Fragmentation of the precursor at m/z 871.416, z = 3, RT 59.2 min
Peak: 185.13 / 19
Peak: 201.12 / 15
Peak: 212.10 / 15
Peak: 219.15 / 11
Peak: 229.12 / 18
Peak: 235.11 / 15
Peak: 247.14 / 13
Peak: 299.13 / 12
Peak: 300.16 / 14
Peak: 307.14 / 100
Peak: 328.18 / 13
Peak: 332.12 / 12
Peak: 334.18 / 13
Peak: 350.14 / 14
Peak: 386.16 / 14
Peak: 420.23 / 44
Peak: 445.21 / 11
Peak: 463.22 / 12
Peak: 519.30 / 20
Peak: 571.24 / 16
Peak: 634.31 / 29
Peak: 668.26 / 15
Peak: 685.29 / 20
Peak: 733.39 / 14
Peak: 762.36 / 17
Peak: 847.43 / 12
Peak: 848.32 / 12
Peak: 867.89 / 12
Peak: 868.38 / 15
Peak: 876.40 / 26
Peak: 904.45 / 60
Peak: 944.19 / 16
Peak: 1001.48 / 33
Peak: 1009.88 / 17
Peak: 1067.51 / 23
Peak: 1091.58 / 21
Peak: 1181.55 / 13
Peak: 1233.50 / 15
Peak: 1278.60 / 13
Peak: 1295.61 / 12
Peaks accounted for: 307.14 y2 | 904.45 y8 | 420.23 y3 | 634.31 y5 | 876.40 y17(2+) | 1067.51 y9 | 519.30 y4 | 185.13 b2 | 229.12 internal VE | 762.36 b7 | 235.11 internal SF | 201.12 internal VE-CO | 212.10 internal PGG | 386.16 internal GNVD | 733.39 y6 | 300.16 b3 | 334.18 internal SFV | 328.18 internal VEV | 1181.55 y10 | 247.14 internal FV | 1278.60 y11-NH3 | 847.43 y7 | 463.22 internal SFVE | 299.13 internal PGGS | 867.89 y17-NH3(2+) | 1295.61 y11 | 219.15 internal FV-CO
Proposed sequence: LADSFVEVPGGSSANNYGNVDVIC[Carbamidomethyl]K - 99%
PTMs: carbamidomethylation on C24 | Calculated monoisotopic mass: 2611.2224 Da | Intensity explained: 73% | Protein match: Acetyl-coa carboxylase (ACC1, B7G7S4) | Position in protein: 143-167 | Species: Phaeodactylum tricornutum | Measured neutral mass: 2611.226 Da | Stretches of unproven order: L1-A2, S4-E7, P9-A14, C24-K25

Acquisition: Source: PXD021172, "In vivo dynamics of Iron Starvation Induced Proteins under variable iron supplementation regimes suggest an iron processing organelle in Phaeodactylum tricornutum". The sample material stems from Phaeodactylum tricornutum. The sample: material: cells. The digest was prepared with trypsin. MS instrument: Q Exactive Plus.